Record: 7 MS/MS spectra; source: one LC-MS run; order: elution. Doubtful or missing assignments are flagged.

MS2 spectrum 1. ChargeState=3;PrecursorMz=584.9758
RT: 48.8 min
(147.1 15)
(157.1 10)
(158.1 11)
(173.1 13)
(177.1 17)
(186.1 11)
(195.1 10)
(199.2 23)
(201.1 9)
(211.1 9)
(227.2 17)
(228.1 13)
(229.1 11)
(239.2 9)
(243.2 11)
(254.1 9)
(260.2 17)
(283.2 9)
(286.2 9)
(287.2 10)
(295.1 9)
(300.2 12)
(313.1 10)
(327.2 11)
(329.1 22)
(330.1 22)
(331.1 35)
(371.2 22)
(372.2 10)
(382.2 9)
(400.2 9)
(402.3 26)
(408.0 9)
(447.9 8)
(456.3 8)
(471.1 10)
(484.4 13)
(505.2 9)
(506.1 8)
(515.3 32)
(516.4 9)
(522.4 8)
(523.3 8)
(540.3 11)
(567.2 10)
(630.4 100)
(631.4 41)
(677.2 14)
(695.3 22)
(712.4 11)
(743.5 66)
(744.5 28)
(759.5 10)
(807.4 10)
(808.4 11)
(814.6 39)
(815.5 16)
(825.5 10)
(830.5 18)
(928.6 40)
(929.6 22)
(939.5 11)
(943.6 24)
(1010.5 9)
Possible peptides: {"GDLNAD(-h2o)GSINALDIAALK": "about even, 60%", "GDLNADGS(-h2o)INALDIAALK": "less likely, 25%"}
The doubt is over which residue is modified.
Taxon: Ruminiclostridium cellulolyticum
Assignments (best match):
(147.1 15) "y1+"
(157.1 10) "?"
(158.1 11) "?"
(173.1 13) "b2+"
(177.1 17) "?"
(186.1 11) "?"
(195.1 10) "?"
(199.2 23) "?"
(201.1 9) "?"
(211.1 9) "?"
(227.2 17) "?"
(228.1 13) "?"
(229.1 11) "?"
(239.2 9) "?"
(243.2 11) "y2-NH3+"
(254.1 9) "?"
(260.2 17) "y2+"
(283.2 9) "?"
(286.2 9) "b3+"
(287.2 10) "?"
(295.1 9) "?"
(300.2 12) "?"
(313.1 10) "?"
(327.2 11) "?"
(329.1 22) "?"
(330.1 22) "?"
(331.1 35) "y3+"
(371.2 22) "?"
(372.2 10) "?"
(382.2 9) "?"
(400.2 9) "b4+"
(402.3 26) "y4+"
(408.0 9) "?"
(447.9 8) "?"
(456.3 8) "?"
(471.1 10) "?"
(484.4 13) "?"
(505.2 9) "?"
(506.1 8) "?"
(515.3 32) "y5+"
(516.4 9) "y5+ isotope"
(522.4 8) "?"
(523.3 8) "?"
(540.3 11) "a6+"
(567.2 10) "?"
(630.4 100) "y6+"
(631.4 41) "y6+ isotope"
(677.2 14) "?"
(695.3 22) "b8-NH3+"
(712.4 11) "?"
(743.5 66) "y7+"
(744.5 28) "y7+ isotope"
(759.5 10) "?"
(807.4 10) "b9-H2O+"
(808.4 11) "?"
(814.6 39) "y8+"
(815.5 16) "y8+ isotope"
(825.5 10) "b9+"
(830.5 18) "?"
(928.6 40) "y9+"
(929.6 22) "y9+ isotope"
(939.5 11) "?"
(943.6 24) "?"
(1010.5 9) "b11+"

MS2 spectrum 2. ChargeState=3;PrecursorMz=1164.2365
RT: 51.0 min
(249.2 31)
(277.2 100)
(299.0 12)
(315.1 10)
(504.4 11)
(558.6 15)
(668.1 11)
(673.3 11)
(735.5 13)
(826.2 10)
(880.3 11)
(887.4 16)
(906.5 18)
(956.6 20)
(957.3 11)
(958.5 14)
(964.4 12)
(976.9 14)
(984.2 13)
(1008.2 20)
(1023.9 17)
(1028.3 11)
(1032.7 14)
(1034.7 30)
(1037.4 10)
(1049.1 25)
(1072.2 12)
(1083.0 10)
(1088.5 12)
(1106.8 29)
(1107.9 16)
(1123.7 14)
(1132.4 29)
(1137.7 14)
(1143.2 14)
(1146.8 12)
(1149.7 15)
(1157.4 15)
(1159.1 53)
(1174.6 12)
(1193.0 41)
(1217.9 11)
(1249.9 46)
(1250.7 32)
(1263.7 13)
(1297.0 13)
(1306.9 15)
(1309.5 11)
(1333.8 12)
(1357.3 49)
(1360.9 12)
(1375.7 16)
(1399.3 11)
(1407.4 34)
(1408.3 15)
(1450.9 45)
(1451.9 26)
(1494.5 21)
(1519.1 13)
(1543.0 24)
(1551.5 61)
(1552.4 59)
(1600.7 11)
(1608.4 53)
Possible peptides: {"YLLNSSTTINTANADM(ox)NSDN(deam)AIDAIDYALLKK": "about even, 45%", "YLLNSSTTINTAN(deam)ADM(ox)NSDNAIDAIDYALLKK": "less likely, 25%", "YLLNSSTTINTANADM(ox)N(deam)SDNAIDAIDYALLKK": "less likely, 20%"}
The doubt is over which residue is modified.
Taxon: Ruminiclostridium cellulolyticum
Assignments (best match):
(249.2 31) "a2+"
(277.2 100) "b2+"
(299.0 12) "?"
(315.1 10) "?"
(504.4 11) "b4+"
(558.6 15) "?"
(668.1 11) "?"
(673.3 11) "?"
(735.5 13) "y6+"
(826.2 10) "y15++"
(880.3 11) "b8+"
(887.4 16) "?"
(906.5 18) "?"
(956.6 20) "y17++"
(957.3 11) "?"
(958.5 14) "?"
(964.4 12) "b18++"
(976.9 14) "?"
(984.2 13) "?"
(1008.2 20) "?"
(1023.9 17) "?"
(1028.3 11) "?"
(1032.7 14) "?"
(1034.7 30) "y9+"
(1037.4 10) "?"
(1049.1 25) "?"
(1072.2 12) "?"
(1083.0 10) "?"
(1088.5 12) "?"
(1106.8 29) "y20++"
(1107.9 16) "?"
(1123.7 14) "?"
(1132.4 29) "?"
(1137.7 14) "?"
(1143.2 14) "?"
(1146.8 12) "?"
(1149.7 15) "y10+"
(1157.4 15) "?"
(1159.1 53) "?"
(1174.6 12) "?"
(1193.0 41) "y22++"
(1217.9 11) "?"
(1249.9 46) "y23++"
(1250.7 32) "?"
(1263.7 13) "?"
(1297.0 13) "?"
(1306.9 15) "?"
(1309.5 11) "?"
(1333.8 12) "y12+"
(1357.3 49) "?"
(1360.9 12) "?"
(1375.7 16) "b13-H2O+"
(1399.3 11) "?"
(1407.4 34) "y26++"
(1408.3 15) "?"
(1450.9 45) "y27++"
(1451.9 26) "?"
(1494.5 21) "y28++"
(1519.1 13) "?"
(1543.0 24) "?"
(1551.5 61) "y29++"
(1552.4 59) "?"
(1600.7 11) "?"
(1608.4 53) "?"

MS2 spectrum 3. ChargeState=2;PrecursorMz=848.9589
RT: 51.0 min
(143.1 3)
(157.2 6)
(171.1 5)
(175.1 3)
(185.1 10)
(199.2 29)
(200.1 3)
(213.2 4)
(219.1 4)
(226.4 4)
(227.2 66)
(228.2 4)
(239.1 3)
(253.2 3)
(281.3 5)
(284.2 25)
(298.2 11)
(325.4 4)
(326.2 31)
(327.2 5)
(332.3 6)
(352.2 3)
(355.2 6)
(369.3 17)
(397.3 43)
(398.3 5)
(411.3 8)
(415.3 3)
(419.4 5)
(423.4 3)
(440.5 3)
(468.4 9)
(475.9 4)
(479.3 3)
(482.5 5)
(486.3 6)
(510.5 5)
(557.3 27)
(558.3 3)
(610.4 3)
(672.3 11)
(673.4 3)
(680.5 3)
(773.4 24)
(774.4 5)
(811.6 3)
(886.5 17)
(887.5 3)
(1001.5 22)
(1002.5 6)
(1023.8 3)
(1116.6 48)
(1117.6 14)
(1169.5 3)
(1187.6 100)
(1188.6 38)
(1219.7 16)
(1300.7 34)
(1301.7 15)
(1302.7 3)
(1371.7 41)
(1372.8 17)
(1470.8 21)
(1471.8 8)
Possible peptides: {"ILVAIADDITDAD(-h2o)LTR": "more likely than not, 65%", "ILVAIADDITDADLT(-h2o)R": "less likely, 25%"}
The doubt is over which residue is modified.
Taxon: Ruminiclostridium cellulolyticum
Assignments (best match):
(143.1 3) "?"
(157.2 6) "y1-H2O+"
(171.1 5) "?"
(175.1 3) "y1+"
(185.1 10) "?"
(199.2 29) "a2+"
(200.1 3) "?"
(213.2 4) "?"
(219.1 4) "?"
(226.4 4) "?"
(227.2 66) "b2+"
(228.2 4) "?"
(239.1 3) "?"
(253.2 3) "?"
(281.3 5) "?"
(284.2 25) "?"
(298.2 11) "a3+"
(325.4 4) "?"
(326.2 31) "b3+"
(327.2 5) "?"
(332.3 6) "?"
(352.2 3) "?"
(355.2 6) "?"
(369.3 17) "a4+"
(397.3 43) "b4+"
(398.3 5) "b4+ isotope"
(411.3 8) "?"
(415.3 3) "?"
(419.4 5) "?"
(423.4 3) "?"
(440.5 3) "?"
(468.4 9) "y4-H2O+"
(475.9 4) "?"
(479.3 3) "?"
(482.5 5) "a5+"
(486.3 6) "y4+"
(510.5 5) "b5+"
(557.3 27) "y5+"
(558.3 3) "y5+ isotope"
(610.4 3) "?"
(672.3 11) "y6+"
(673.4 3) "y6+ isotope"
(680.5 3) "?"
(773.4 24) "y7+"
(774.4 5) "y7+ isotope"
(811.6 3) "b8+"
(886.5 17) "y8+"
(887.5 3) "y8+ isotope"
(1001.5 22) "y9+"
(1002.5 6) "y9+ isotope"
(1023.8 3) "?"
(1116.6 48) "y10+"
(1117.6 14) "y10+ isotope"
(1169.5 3) "y11-H2O+"
(1187.6 100) "y11+"
(1188.6 38) "y11+ isotope"
(1219.7 16) "?"
(1300.7 34) "y12+"
(1301.7 15) "y12+ isotope"
(1302.7 3) "?"
(1371.7 41) "y13+"
(1372.8 17) "y13+ isotope"
(1470.8 21) "y14+"
(1471.8 8) "y14+ isotope"

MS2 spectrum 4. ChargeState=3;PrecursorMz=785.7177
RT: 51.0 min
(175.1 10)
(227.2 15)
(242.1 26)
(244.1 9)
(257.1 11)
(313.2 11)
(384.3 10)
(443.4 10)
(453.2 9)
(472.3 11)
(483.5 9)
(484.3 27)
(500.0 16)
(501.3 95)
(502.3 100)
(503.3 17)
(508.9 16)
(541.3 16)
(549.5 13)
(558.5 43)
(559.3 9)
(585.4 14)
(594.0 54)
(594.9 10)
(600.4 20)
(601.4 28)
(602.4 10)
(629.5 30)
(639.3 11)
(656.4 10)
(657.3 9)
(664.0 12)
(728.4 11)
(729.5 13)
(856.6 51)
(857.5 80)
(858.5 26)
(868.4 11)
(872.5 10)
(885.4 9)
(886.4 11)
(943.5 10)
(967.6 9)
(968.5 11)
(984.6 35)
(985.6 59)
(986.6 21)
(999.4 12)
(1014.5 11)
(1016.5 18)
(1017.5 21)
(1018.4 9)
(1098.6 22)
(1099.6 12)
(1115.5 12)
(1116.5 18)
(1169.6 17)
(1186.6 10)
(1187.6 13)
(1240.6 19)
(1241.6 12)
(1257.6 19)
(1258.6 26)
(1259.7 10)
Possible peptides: {"QDPEWQTMVAALQAGQ(deam)VPTQR": "about even, 45%", "QDPEWQTMVAALQ(deam)AGQVPTQR": "less likely, 25%", "QDPEWQTMVAALQAGQVPTQ(deam)R": "less likely, 20%"}
The doubt is over which residue is modified.
Taxon: Ruminiclostridium cellulolyticum
Assignments (best match):
(175.1 10) "y1+"
(227.2 15) "?"
(242.1 26) "?"
(244.1 9) "b2+"
(257.1 11) "?"
(313.2 11) "a3+"
(384.3 10) "?"
(443.4 10) "?"
(453.2 9) "b4-NH3+"
(472.3 11) "?"
(483.5 9) "?"
(484.3 27) "y4-NH3+"
(500.0 16) "?"
(501.3 95) "y4+"
(502.3 100) "?"
(503.3 17) "?"
(508.9 16) "?"
(541.3 16) "?"
(549.5 13) "?"
(558.5 43) "b9++"
(559.3 9) "?"
(585.4 14) "y11++"
(594.0 54) "b10++"
(594.9 10) "?"
(600.4 20) "y5+"
(601.4 28) "?"
(602.4 10) "?"
(629.5 30) "b11++"
(639.3 11) "b5-NH3+"
(656.4 10) "b5+"
(657.3 9) "?"
(664.0 12) "?"
(728.4 11) "?"
(729.5 13) "y6+"
(856.6 51) "?"
(857.5 80) "y8+"
(858.5 26) "y8+ isotope"
(868.4 11) "b7-NH3+"
(872.5 10) "?"
(885.4 9) "b7+"
(886.4 11) "?"
(943.5 10) "y17++"
(967.6 9) "y9-H2O+ or b18-H2O++"
(968.5 11) "y9-NH3+"
(984.6 35) "?"
(985.6 59) "y9+"
(986.6 21) "y9+ isotope"
(999.4 12) "b8-NH3+"
(1014.5 11) "?"
(1016.5 18) "b8+"
(1017.5 21) "?"
(1018.4 9) "?"
(1098.6 22) "y10+ or b9-NH3+"
(1099.6 12) "?"
(1115.5 12) "b9+"
(1116.5 18) "?"
(1169.6 17) "y11+"
(1186.6 10) "b10+"
(1187.6 13) "?"
(1240.6 19) "y12+ or b11-NH3+"
(1241.6 12) "?"
(1257.6 19) "b11+"
(1258.6 26) "?"
(1259.7 10) "?"

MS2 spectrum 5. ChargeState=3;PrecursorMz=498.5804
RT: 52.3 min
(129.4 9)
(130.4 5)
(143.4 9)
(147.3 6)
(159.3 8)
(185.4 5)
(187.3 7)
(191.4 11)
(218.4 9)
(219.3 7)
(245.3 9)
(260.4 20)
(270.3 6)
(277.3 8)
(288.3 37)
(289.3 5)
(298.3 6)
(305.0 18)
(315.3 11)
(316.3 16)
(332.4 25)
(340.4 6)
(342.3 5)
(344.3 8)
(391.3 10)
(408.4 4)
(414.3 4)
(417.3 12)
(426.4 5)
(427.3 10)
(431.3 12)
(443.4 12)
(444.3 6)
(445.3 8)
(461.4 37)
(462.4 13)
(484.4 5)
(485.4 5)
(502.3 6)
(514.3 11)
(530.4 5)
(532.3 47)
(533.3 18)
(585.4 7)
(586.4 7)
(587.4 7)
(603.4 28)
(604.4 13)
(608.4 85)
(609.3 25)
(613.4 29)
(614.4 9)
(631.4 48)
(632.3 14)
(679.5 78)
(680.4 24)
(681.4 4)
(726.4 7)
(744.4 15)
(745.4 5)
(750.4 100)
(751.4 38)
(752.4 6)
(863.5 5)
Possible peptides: {"TWEDVIAAFQ(deam)NAK": "highly likely, 95%"}
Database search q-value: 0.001
Taxon: Ruminiclostridium cellulolyticum
Order not fixed by the main ion series: T1-W2
Assignments:
(129.4 9) "?"
(130.4 5) "?"
(143.4 9) "?"
(147.3 6) "y1+"
(159.3 8) "imm. W"
(185.4 5) "?"
(187.3 7) "?"
(191.4 11) "?"
(218.4 9) "y2+"
(219.3 7) "?"
(245.3 9) "?"
(260.4 20) "?"
(270.3 6) "b2-H2O+"
(277.3 8) "?"
(288.3 37) "b2+"
(289.3 5) "?"
(298.3 6) "?"
(305.0 18) "y5++"
(315.3 11) "y3-NH3+"
(316.3 16) "?"
(332.4 25) "y3+"
(340.4 6) "y6++"
(342.3 5) "?"
(344.3 8) "?"
(391.3 10) "?"
(408.4 4) "b7++"
(414.3 4) "?"
(417.3 12) "b3+"
(426.4 5) "?"
(427.3 10) "?"
(431.3 12) "?"
(443.4 12) "y4-H2O+"
(444.3 6) "?"
(445.3 8) "?"
(461.4 37) "y4+"
(462.4 13) "y4+ isotope"
(484.4 5) "?"
(485.4 5) "?"
(502.3 6) "?"
(514.3 11) "b4-H2O+"
(530.4 5) "y10-H2O++"
(532.3 47) "b4+"
(533.3 18) "b4+ isotope"
(585.4 7) "?"
(586.4 7) "?"
(587.4 7) "?"
(603.4 28) "a5+"
(604.4 13) "?"
(608.4 85) "y5+"
(609.3 25) "y5+ isotope"
(613.4 29) "b5-H2O+"
(614.4 9) "b5-H2O+ isotope"
(631.4 48) "b5+"
(632.3 14) "b5+ isotope"
(679.5 78) "y6+"
(680.4 24) "y6+ isotope"
(681.4 4) "?"
(726.4 7) "b6-H2O+"
(744.4 15) "b6+"
(745.4 5) "b6+ isotope"
(750.4 100) "y7+"
(751.4 38) "y7+ isotope"
(752.4 6) "?"
(863.5 5) "y8+"

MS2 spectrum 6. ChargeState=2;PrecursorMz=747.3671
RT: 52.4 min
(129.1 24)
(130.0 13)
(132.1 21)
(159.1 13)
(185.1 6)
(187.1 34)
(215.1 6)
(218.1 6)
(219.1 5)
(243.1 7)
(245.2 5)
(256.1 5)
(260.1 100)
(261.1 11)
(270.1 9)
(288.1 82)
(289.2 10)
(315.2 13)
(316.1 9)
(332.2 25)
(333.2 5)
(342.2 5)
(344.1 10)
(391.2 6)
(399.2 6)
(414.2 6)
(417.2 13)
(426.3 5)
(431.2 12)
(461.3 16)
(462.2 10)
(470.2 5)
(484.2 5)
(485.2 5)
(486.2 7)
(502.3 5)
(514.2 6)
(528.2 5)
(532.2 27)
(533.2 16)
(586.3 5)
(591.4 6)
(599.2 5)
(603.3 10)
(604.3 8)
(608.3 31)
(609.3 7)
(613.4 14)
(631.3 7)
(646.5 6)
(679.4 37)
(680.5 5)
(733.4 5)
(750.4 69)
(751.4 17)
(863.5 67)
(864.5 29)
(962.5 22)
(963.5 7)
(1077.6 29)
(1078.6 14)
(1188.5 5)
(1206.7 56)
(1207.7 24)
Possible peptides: {"TWEDVIAAFQ(deam)NAK": "highly likely, 85%", "TWEDVIAAFQN(deam)AK": "less likely, 15%"}
The doubt is over which residue is modified.
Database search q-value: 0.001
Taxon: Ruminiclostridium cellulolyticum
Order not fixed by the main ion series: T1-W2, A12-K13
Assignments (best match):
(129.1 24) "y1-H2O+"
(130.0 13) "?"
(132.1 21) "?"
(159.1 13) "imm. W"
(185.1 6) "?"
(187.1 34) "?"
(215.1 6) "?"
(218.1 6) "y2+"
(219.1 5) "?"
(243.1 7) "?"
(245.2 5) "?"
(256.1 5) "?"
(260.1 100) "a2+"
(261.1 11) "?"
(270.1 9) "b2-H2O+"
(288.1 82) "b2+"
(289.2 10) "?"
(315.2 13) "y3-NH3+"
(316.1 9) "?"
(332.2 25) "y3+"
(333.2 5) "?"
(342.2 5) "?"
(344.1 10) "?"
(391.2 6) "?"
(399.2 6) "b3-H2O+"
(414.2 6) "?"
(417.2 13) "b3+"
(426.3 5) "?"
(431.2 12) "?"
(461.3 16) "y4+"
(462.2 10) "?"
(470.2 5) "?"
(484.2 5) "?"
(485.2 5) "?"
(486.2 7) "?"
(502.3 5) "?"
(514.2 6) "b4-H2O+"
(528.2 5) "?"
(532.2 27) "b4+"
(533.2 16) "?"
(586.3 5) "?"
(591.4 6) "y5-NH3+"
(599.2 5) "?"
(603.3 10) "a5+"
(604.3 8) "?"
(608.3 31) "y5+"
(609.3 7) "y5+ isotope"
(613.4 14) "b5-H2O+"
(631.3 7) "b5+"
(646.5 6) "?"
(679.4 37) "y6+"
(680.5 5) "y6+ isotope"
(733.4 5) "y7-NH3+"
(750.4 69) "y7+"
(751.4 17) "y7+ isotope"
(863.5 67) "y8+"
(864.5 29) "y8+ isotope"
(962.5 22) "y9+"
(963.5 7) "y9+ isotope"
(1077.6 29) "y10+"
(1078.6 14) "y10+ isotope"
(1188.5 5) "y11-H2O+"
(1206.7 56) "y11+"
(1207.7 24) "y11+ isotope"

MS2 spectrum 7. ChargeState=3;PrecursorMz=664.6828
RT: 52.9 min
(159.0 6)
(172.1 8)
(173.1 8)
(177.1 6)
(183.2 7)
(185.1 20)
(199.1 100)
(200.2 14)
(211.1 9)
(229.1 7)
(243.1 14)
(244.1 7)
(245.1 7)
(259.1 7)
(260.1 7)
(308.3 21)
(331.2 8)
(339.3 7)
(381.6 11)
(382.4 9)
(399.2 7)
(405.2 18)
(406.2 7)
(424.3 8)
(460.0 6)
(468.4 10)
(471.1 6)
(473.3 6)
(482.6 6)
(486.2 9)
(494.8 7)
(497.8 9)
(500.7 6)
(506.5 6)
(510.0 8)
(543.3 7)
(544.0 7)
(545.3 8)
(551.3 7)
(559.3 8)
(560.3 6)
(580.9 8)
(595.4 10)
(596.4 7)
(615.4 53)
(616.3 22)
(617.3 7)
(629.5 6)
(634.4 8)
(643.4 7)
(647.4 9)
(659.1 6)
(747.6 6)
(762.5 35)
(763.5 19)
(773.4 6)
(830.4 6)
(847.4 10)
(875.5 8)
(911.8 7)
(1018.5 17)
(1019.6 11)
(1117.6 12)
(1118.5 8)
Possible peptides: {"GN(deam)PNKYITEVLFPIKEE": "about even, 60%", "GNPN(deam)KYITEVLFPIKEE": "less likely, 30%"}
The doubt is over which residue is modified.
Taxon: Ruminiclostridium cellulolyticum
Assignments (best match):
(159.0 6) "?"
(172.1 8) "?"
(173.1 8) "?"
(177.1 6) "?"
(183.2 7) "?"
(185.1 20) "?"
(199.1 100) "?"
(200.2 14) "?"
(211.1 9) "?"
(229.1 7) "?"
(243.1 14) "?"
(244.1 7) "?"
(245.1 7) "?"
(259.1 7) "y2-H2O+"
(260.1 7) "?"
(308.3 21) "y5++"
(331.2 8) "?"
(339.3 7) "?"
(381.6 11) "?"
(382.4 9) "?"
(399.2 7) "?"
(405.2 18) "y3+"
(406.2 7) "y3+ isotope"
(424.3 8) "?"
(460.0 6) "?"
(468.4 10) "?"
(471.1 6) "?"
(473.3 6) "?"
(482.6 6) "?"
(486.2 9) "?"
(494.8 7) "?"
(497.8 9) "?"
(500.7 6) "?"
(506.5 6) "?"
(510.0 8) "?"
(543.3 7) "?"
(544.0 7) "?"
(545.3 8) "?"
(551.3 7) "?"
(559.3 8) "b10++"
(560.3 6) "?"
(580.9 8) "?"
(595.4 10) "?"
(596.4 7) "?"
(615.4 53) "y5+"
(616.3 22) "y5+ isotope"
(617.3 7) "?"
(629.5 6) "?"
(634.4 8) "?"
(643.4 7) "?"
(647.4 9) "a6+"
(659.1 6) "?"
(747.6 6) "?"
(762.5 35) "y6+"
(763.5 19) "y6+ isotope"
(773.4 6) "?"
(830.4 6) "?"
(847.4 10) "?"
(875.5 8) "y7+"
(911.8 7) "?"
(1018.5 17) "b9+"
(1019.6 11) "b9+ isotope"
(1117.6 12) "b10+"
(1118.5 8) "b10+ isotope"

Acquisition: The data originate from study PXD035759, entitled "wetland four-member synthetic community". Experimental condition: organism: Ruminiclostridium cellulolyticum + Desulfovibrio vulgaris + Methanospirillum hungatei + Methanosaeta concilii; strain: H10 + Hildenborough + JF-1 + GP6; material: cells (quad-culture cell pellet); medium: modified VM medium with 10 g/L cellulose. Protein cleavage by trypsin. The instrument in this experiment was LTQ Orbitrap Elite; ions were fragmented by HCD. MS2 resolution: low (0.5 m/z tolerance).